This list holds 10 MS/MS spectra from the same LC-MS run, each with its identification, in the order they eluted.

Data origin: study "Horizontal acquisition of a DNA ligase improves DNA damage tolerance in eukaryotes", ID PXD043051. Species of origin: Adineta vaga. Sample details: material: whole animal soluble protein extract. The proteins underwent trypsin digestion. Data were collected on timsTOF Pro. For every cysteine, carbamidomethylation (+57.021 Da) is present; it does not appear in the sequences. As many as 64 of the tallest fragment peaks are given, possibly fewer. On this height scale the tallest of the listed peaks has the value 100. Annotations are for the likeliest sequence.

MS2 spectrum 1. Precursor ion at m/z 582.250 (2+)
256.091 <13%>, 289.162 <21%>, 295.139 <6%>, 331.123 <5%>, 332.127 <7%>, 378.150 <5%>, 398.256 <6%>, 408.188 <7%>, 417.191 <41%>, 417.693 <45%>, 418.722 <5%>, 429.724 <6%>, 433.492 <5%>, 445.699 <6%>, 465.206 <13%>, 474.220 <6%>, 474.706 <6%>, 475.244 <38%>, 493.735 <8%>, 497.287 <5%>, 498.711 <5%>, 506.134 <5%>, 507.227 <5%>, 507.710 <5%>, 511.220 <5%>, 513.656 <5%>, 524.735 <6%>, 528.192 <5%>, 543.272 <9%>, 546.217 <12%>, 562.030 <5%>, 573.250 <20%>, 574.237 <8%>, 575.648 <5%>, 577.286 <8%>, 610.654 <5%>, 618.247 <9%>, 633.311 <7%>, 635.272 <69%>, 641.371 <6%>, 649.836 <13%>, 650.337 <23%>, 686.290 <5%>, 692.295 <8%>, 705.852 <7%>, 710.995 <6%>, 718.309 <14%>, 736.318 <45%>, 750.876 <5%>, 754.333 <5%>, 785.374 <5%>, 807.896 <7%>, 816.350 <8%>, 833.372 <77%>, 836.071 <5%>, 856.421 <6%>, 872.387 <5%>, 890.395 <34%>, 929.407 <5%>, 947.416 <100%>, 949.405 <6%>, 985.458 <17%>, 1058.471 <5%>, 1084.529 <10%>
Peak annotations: 289.162 [y2], 475.244 [y3], 635.272 [y4], 736.318 [y5], 833.372 [y6], 417.191 [y6(2+)], 890.395 [y7], 445.699 [y7(2+)], 947.416 [y8], 524.735 [y9(2+)], 331.123 [b4], 618.247 [y4-17], 718.309 [y5-18], 816.350 [y6-17], 408.188 [y6-18(2+)], 872.387 [y7-18], 929.407 [y8-18], 465.206 [y8-18(2+)], 256.091 [b3-18], 511.220 [b6-18], 573.250 [precursor-18(2+)]
Candidate peptides:
#1 DTGGPTCWNR, 99%
PTMs: only the fixed ones

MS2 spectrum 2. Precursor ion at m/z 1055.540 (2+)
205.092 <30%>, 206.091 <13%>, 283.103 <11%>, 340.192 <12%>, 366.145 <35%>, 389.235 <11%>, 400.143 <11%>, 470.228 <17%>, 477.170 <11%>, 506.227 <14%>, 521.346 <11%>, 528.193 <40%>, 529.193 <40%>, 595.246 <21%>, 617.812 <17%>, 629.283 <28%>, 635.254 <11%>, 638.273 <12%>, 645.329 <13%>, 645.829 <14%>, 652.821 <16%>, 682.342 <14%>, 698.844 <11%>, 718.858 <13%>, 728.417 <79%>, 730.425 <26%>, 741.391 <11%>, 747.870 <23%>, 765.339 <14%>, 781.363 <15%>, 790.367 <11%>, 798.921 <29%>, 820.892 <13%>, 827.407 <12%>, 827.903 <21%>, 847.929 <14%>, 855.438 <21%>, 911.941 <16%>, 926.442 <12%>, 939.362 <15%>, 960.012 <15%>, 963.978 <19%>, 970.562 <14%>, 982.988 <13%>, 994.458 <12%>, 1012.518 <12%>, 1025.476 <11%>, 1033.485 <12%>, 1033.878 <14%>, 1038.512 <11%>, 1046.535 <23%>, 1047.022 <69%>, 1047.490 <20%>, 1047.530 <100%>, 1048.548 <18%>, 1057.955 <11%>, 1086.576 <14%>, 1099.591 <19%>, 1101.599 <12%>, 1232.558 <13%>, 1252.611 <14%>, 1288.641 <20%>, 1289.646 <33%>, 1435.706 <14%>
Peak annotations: 389.235 [y3], 728.417 [y6], 970.562 [y8], 1099.591 [y9], 741.391 [y13(2+)], 855.438 [y15(2+)], 629.283 [b6], 765.339 [b8-18], 994.458 [b10-17], 1046.535 [precursor-18(2+)], 1047.022 [precursor-17(2+)], 1047.530 [precursor-17(2+)+i]
Candidate peptides:
#1 IASENNGPVEENKPIEELK, 90%
PTMs: none | Source protein: Glycylpeptide N-tetradecanoyltransferase (EDS130_LOCUS2090, A0A813PAB0)

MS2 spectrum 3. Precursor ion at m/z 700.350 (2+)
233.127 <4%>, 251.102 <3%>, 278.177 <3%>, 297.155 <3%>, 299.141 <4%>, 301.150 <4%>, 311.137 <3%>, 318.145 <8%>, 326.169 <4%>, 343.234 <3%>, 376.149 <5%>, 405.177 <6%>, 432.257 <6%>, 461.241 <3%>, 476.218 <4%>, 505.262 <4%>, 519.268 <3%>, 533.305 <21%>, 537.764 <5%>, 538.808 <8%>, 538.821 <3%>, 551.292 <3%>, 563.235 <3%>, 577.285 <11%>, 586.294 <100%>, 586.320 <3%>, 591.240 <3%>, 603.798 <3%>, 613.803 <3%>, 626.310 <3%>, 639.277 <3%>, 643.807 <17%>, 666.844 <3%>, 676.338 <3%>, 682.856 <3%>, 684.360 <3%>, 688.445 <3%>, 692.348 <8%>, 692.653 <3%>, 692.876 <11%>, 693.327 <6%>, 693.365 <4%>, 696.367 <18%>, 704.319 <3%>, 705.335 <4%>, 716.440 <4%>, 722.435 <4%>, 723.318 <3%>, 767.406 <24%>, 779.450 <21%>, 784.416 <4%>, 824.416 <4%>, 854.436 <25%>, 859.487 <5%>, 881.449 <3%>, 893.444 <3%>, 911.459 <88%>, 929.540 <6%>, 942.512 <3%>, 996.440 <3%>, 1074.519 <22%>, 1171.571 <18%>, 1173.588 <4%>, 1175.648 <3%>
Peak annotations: 432.257 [y4], 533.305 [y5], 696.367 [y6], 767.406 [y7], 854.436 [y8], 911.459 [y9], 1074.519 [y10], 537.764 [y10(2+)], 1171.571 [y11], 586.294 [y11(2+)], 643.807 [y12(2+)], 326.169 [b3], 704.319 [b7], 893.444 [y9-18], 577.285 [y11-18(2+)], 318.145 [int PYG], 376.149 [int DPY], 405.177 [int PYGS], 476.218 [int PYGSA], 639.277 [int PYGSAY]
Candidate peptides:
#1 LDPYGSAYTSGIR, 99%
PTMs: none

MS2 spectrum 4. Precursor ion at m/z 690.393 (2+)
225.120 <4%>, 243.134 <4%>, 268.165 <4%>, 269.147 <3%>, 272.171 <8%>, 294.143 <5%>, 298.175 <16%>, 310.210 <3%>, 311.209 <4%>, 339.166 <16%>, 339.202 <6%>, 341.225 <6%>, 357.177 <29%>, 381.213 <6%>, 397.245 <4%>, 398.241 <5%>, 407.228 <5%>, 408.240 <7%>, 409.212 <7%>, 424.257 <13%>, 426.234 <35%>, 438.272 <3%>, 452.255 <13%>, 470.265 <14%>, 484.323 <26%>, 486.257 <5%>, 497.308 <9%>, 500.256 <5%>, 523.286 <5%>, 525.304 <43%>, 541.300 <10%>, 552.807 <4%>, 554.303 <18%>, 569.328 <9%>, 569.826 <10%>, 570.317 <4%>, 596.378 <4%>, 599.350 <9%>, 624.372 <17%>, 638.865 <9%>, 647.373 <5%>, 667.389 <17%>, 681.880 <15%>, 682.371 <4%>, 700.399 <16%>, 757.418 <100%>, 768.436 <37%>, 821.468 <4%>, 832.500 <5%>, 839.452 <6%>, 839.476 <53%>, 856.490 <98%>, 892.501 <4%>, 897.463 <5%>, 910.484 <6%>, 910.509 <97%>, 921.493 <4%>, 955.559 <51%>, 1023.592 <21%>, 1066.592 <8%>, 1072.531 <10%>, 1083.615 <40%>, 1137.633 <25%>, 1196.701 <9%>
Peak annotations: 554.303 [y4], 667.389 [y5], 768.436 [y6], 839.476 [y7], 910.509 [y8], 1023.592 [y9], 1137.633 [y10], 569.328 [y10(2+)], 243.134 [b2], 357.177 [b3], 470.265 [b4], 541.300 [b5], 408.240 [y3-17], 821.468 [y7-18], 892.501 [y8-18], 225.120 [b2-18], 339.166 [b3-18], 452.255 [b4-18], 523.286 [b5-18], 681.880 [precursor-17(2+)], 569.826 [y10(2+)+i]
Candidate peptides:
#1 EINIAATLEHIR, 90%
PTMs: none

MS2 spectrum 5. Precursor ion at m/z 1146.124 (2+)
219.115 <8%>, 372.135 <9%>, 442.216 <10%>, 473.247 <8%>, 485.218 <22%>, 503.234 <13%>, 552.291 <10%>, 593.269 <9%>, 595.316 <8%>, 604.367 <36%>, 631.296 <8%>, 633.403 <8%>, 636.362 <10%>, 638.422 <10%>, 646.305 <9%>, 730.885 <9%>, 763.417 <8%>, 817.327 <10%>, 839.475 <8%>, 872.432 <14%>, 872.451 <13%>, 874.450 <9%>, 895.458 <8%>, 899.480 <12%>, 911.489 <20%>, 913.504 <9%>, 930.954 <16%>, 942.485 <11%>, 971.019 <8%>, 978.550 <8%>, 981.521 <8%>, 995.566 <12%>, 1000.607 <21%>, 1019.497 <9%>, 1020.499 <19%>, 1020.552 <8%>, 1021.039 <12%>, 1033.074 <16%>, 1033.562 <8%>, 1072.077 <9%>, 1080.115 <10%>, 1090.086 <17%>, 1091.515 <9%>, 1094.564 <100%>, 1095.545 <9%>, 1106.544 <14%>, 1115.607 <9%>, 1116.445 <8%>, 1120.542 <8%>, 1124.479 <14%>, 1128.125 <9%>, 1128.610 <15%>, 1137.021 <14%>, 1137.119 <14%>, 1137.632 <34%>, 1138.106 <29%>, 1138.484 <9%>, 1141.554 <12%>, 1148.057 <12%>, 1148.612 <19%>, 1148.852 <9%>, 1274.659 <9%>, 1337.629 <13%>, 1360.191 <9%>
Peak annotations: 604.367 [y6], 1000.607 [y10], 503.234 [b5], 872.432 [b8], 1019.497 [b9], 1106.544 [b10], 485.218 [b5-18], 971.019 [b19-18(2+)], 1020.552 [b20-18(2+)], 1021.039 [b20-17(2+)], 1137.119 [precursor-18(2+)], 1137.632 [precursor-17(2+)]
Candidate peptides:
#1 INGSMIQQFSGKPVSIIGTVSK, 90%
PTMs: none

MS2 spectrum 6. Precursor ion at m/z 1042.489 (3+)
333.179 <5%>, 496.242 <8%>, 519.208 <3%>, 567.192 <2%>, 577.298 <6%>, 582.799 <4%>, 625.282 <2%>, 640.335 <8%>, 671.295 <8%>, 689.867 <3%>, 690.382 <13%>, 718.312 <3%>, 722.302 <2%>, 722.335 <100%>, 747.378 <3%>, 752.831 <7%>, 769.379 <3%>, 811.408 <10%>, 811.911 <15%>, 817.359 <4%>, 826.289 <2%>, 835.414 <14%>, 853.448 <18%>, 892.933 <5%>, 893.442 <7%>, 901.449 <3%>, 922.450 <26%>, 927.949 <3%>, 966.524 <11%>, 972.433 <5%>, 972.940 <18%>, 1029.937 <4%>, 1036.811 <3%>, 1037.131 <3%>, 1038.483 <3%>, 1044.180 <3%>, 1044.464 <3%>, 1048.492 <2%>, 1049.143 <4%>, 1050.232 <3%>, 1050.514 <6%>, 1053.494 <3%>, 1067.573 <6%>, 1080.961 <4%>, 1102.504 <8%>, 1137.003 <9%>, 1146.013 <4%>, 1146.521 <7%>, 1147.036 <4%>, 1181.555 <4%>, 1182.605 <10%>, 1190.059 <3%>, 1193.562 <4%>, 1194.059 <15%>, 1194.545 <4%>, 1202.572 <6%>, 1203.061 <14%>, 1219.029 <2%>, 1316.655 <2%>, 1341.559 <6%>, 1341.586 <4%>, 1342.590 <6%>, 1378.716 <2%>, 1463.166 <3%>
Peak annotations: 333.179 [y3], 722.335 [y6], 835.414 [y7], 922.450 [y8], 1050.514 [y9], 1181.555 [y10], 1341.586 [y11], 671.295 [y11(2+)], 752.831 [y12(2+)], 972.433 [y16(2+)], 1029.937 [y17(2+)], 1137.003 [y19(2+)], 577.298 [b5], 690.382 [b6], 853.448 [b7], 966.524 [b8], 1067.573 [b9], 1182.605 [b10], 640.335 [b11(2+)], 1378.716 [b12], 689.867 [b12(2+)], 747.378 [b13(2+)], 811.408 [b14(2+)], 892.933 [b15(2+)], 972.940 [b16(2+)], 1038.483 [b17(2+)], 1102.504 [b18(2+)], 1146.013 [b19(2+)], 1202.572 [b20(2+)], 582.799 [b10-18(2+)], 1193.562 [b20-18(2+)], 1194.059 [b20-17(2+)], 1036.811 [precursor-17(3+)], 519.208 [int P(ox)EFE], 811.911 [b14(2+)+i], 893.442 [b15(2+)+i], 1146.521 [b19(2+)+i]
Candidate peptides:
#1 KGYEVLYLTDPVDQYCMQSLP(ox)EFEGK, 99%
PTMs: oxidation on P21

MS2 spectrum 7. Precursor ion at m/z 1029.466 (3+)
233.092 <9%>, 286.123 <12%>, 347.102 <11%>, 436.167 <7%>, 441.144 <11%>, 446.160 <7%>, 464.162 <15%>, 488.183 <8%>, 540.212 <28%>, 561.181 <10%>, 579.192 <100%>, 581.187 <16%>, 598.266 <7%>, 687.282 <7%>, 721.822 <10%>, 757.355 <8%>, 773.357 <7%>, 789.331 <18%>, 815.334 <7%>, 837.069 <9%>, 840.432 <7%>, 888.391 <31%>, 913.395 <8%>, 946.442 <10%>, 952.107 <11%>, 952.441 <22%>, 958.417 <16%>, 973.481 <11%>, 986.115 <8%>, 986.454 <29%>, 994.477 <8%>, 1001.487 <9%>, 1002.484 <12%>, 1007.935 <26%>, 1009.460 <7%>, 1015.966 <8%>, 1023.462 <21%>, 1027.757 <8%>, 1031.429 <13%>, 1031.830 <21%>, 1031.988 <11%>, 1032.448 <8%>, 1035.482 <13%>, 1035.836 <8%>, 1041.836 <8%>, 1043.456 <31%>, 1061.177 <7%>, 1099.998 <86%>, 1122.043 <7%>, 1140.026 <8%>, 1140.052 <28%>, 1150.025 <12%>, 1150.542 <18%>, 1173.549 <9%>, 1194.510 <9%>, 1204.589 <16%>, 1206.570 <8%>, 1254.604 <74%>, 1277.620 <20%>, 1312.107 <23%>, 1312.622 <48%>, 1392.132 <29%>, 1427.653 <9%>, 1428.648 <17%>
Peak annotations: 1194.510 [y9], 721.822 [y11(2+)], 1007.935 [y16(2+)], 1043.456 [y17(2+)], 1099.998 [y18(2+)], 1254.604 [y21(2+)], 1312.107 [y22(2+)], 1392.132 [y23(2+)], 1427.653 [y24(2+)], 952.107 [y24(3+)], 233.092 [b2], 464.162 [b4], 579.192 [b5], 789.331 [b7], 888.391 [b8], 1001.487 [b9], 286.123 [b3-18], 446.160 [b4-18], 561.181 [b5-18], 436.167 [a4], 973.481 [a9], 1023.462 [precursor-18(3+)], 347.102 [int ACD], 952.441 [y24(3+)+i]
Candidate peptides:
#1 MTACDPLVLASINEETFHNFSCYNPR, 90%
PTMs: only the fixed ones

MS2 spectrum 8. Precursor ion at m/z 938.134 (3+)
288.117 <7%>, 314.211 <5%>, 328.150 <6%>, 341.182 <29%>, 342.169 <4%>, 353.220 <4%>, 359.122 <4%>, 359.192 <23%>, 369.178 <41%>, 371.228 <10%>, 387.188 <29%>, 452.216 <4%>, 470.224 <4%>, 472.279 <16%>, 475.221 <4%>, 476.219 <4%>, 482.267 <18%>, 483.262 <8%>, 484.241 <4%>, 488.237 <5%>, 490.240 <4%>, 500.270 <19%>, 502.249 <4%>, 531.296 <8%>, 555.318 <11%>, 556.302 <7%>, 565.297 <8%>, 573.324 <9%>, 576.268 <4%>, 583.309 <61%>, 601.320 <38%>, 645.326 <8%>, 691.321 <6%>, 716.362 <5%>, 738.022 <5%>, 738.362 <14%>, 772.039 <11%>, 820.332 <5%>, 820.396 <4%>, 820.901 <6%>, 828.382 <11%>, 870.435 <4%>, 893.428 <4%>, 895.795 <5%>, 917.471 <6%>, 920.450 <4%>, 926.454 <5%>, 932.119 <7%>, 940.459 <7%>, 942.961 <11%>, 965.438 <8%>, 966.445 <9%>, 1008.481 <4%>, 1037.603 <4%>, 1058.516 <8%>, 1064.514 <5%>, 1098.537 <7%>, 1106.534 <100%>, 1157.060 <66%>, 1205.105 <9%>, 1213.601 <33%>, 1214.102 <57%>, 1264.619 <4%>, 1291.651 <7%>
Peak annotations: 531.296 [y4], 691.321 [y5], 828.382 [y6], 965.438 [y7], 1064.514 [y8], 942.961 [y16(2+)], 1106.534 [y19(2+)], 1157.060 [y20(2+)], 1213.601 [y21(2+)], 1291.651 [y23(2+)], 288.117 [b3], 387.188 [b4], 500.270 [b5], 601.320 [b6], 1205.105 [y21-17(2+)], 369.178 [b4-18], 482.267 [b5-18], 583.309 [b6-18], 359.192 [a4], 472.279 [a5], 573.324 [a6], 932.119 [precursor-18(3+)], 328.150 [int PTE], 371.228 [int TGVI], 475.221 [int PTEF], 645.326 [int PTEFVA], 966.445 [y7+i], 1214.102 [y21(2+)+i]
Candidate peptides:
#1 ETGVITPTEFVAAGDFLVHHCPTWK, 90%
PTMs: only the fixed ones

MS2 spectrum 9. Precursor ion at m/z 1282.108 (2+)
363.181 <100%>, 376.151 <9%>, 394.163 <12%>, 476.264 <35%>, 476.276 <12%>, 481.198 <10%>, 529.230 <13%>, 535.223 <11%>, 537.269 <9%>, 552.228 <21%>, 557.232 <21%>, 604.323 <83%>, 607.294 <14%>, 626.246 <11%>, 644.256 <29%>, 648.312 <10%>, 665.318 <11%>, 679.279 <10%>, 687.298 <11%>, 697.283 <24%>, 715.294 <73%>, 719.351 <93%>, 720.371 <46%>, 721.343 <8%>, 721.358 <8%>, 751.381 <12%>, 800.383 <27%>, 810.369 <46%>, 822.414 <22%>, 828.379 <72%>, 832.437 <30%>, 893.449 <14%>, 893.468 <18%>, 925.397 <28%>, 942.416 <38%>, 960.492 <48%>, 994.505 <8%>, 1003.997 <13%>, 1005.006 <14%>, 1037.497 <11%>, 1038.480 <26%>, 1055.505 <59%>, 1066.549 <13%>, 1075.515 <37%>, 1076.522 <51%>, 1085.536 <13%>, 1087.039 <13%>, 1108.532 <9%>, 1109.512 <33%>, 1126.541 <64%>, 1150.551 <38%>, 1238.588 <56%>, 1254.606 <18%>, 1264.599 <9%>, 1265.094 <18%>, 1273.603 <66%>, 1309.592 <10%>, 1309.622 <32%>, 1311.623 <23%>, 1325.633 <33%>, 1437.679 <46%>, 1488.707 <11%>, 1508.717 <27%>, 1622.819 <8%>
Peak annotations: 363.181 [y3], 476.264 [y4], 604.323 [y5], 719.351 [y6], 832.437 [y7], 960.492 [y8], 1075.515 [y9], 1238.588 [y10], 1309.622 [y11], 1437.679 [y12], 1508.717 [y13], 1003.997 [y18(2+)], 1085.536 [y19(2+)], 394.163 [b3], 557.232 [b4], 644.256 [b5], 715.294 [b6], 828.379 [b7], 942.416 [b8], 1055.505 [b9], 1126.541 [b10], 1254.606 [b11], 1325.633 [b12], 1488.707 [b13], 1076.522 [y19-18(2+)], 376.151 [b3-18], 626.246 [b5-18], 697.283 [b6-18], 810.369 [b7-18], 925.397 [b8-17], 1037.497 [b9-18], 1038.480 [b9-17], 1108.532 [b10-18], 1109.512 [b10-17], 529.230 [a4], 687.298 [a6], 800.383 [a7], 1273.603 [precursor-17(2+)]
Candidate peptides:
#1 YTEYSALNLAQAYDQLDQLGMR, 99%
PTMs: none
Another precursor seems to contribute: LCYVALDFEQEMATAASTSSLEK (2+), giving 607.294 [b5], 720.371 [b6], 751.381 [y7], 994.505 [y10]

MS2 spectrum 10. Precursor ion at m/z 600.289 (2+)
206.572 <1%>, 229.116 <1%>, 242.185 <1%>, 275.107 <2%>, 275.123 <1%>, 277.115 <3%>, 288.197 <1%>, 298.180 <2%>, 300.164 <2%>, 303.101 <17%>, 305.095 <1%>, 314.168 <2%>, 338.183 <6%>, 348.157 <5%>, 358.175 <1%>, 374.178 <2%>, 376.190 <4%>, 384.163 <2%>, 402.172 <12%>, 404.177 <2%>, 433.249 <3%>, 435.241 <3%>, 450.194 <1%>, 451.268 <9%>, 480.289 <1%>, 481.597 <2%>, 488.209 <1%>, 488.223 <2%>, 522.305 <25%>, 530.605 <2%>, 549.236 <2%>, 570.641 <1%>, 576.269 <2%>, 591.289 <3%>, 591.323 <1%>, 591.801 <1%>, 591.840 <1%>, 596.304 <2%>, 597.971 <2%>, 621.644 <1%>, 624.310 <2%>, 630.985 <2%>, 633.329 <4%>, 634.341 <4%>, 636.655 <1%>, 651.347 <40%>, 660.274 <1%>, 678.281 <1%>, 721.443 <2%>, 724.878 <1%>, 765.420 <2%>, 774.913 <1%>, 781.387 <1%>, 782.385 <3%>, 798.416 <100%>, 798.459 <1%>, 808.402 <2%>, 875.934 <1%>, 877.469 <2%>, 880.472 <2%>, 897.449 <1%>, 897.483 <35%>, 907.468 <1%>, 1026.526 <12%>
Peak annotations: 338.183 [y2], 451.268 [y3], 522.305 [y4], 651.347 [y5], 798.416 [y6], 897.483 [y7], 1026.526 [y8], 303.101 [b2], 402.172 [b3], 549.236 [b4], 678.281 [b5], 781.387 [y6-17], 384.163 [b3-18], 660.274 [b5-18], 275.107 [a2], 374.178 [a3], 591.289 [precursor-18(2+)], 229.116 [int EV], 348.157 [int FEA], 358.175 [int EVF-18], 376.190 [int EVF]
Candidate peptides:
#1 (ac)-MEVFEAIYR, 99%
PTMs: acetylation on the N-terminus